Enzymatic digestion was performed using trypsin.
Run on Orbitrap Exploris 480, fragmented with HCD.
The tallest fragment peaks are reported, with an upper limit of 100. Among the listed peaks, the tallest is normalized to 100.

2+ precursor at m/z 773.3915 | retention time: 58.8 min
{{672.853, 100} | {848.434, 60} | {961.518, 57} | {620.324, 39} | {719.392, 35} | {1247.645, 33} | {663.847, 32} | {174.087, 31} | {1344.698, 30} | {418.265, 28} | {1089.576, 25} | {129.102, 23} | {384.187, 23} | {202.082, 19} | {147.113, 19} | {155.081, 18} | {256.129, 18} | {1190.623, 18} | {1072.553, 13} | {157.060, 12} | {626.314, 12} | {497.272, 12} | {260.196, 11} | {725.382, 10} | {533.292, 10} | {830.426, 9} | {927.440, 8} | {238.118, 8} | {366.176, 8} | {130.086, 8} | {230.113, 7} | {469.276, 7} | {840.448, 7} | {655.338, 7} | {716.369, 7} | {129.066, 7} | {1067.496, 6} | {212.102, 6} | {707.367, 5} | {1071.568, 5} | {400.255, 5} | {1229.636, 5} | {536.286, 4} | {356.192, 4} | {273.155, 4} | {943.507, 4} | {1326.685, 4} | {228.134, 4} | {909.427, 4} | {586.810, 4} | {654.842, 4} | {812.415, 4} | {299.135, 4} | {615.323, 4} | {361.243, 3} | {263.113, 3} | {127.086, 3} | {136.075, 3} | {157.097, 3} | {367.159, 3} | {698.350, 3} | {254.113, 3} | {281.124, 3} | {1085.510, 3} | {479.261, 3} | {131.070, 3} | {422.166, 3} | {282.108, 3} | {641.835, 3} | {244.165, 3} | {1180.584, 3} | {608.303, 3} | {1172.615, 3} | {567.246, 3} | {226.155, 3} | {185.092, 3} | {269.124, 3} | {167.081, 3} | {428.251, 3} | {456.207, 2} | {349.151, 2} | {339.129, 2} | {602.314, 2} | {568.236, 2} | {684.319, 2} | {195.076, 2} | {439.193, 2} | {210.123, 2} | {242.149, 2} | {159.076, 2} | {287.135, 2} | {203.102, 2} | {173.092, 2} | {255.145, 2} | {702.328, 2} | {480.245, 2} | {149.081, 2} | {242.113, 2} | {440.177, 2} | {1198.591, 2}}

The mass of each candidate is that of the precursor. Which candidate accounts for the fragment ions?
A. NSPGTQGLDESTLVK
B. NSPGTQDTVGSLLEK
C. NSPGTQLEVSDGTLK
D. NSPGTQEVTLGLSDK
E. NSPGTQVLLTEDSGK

Choice C (NSPGTQLEVSDGTLK). Matching b and y ions: 10 for A, 10 for B, 18 for C, 10 for D and 11 for E.

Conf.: very strong
Ion assignments: y13++ = 672.853; y8 = 848.434; y9 = 961.518; y6 = 620.324; y7 = 719.392; y12 = 1247.645; y13-H2O++ = 663.847; a2 = 174.087; y13 = 1344.698; y4 = 418.265; y10 = 1089.576; y1-H2O = 129.102; int PGTQ = 384.187; b2 = 202.082; y1 = 147.113; int PG = 155.081; int PGT = 256.129; y11 = 1190.623; y10-NH3 = 1072.553; int PGTQLE = 626.314; int PGTQL = 497.272; y2 = 260.196; y5 = 533.292; y8-H2O = 830.426; int PGT-H2O = 238.118; y1-NH3 = 130.086; int TQ = 230.113; y14++ = 716.369; int TQ-H2O = 212.102; y14-H2O++ = 707.367; y10-H2O = 1071.568; y4-H2O = 400.255; y12-H2O = 1229.636; y10-H2O++ = 536.286; y9-H2O = 943.507; y13-H2O = 1326.685; b9-NH3 = 909.427; y11-H2O++ = 586.810; b3 = 299.135; y12-H2O++ = 615.323; y3 = 361.243; int PG-CO = 127.086; int SP-CO = 157.097; b7 = 698.350; b3-H2O = 281.124; b3-NH3 = 282.108; y11-H2O = 1172.615; b6-H2O = 567.246; int SP = 185.092; int GTQ-H2O = 269.124; int SP-H2O = 167.081; b4-NH3 = 339.129; y6-H2O = 602.314; b6-NH3 = 568.236; b5-H2O = 439.193; int QL = 242.149; int GT = 159.076; int GTQ = 287.135; int SPG = 242.113; b5-NH3 = 440.177